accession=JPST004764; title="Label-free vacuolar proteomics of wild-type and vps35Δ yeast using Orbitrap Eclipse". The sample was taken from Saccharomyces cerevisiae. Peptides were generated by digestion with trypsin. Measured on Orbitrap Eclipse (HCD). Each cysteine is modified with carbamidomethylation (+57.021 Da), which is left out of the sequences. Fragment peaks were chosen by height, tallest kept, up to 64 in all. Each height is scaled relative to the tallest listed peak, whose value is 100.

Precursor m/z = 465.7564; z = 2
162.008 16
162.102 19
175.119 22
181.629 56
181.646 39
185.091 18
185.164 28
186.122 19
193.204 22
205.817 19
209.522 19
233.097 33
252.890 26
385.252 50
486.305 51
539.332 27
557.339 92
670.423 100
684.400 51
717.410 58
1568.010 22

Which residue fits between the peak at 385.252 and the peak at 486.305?
Here the gap is 101.053, a match for threonine (T) with its residue mass of 101.048.

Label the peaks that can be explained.
175.119 y1, 385.252 y3, 486.305 y4, 557.339 y5, 670.423 y6, 539.332 y5-H2O, 233.097 a2

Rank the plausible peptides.
EMIATPIR (0.99)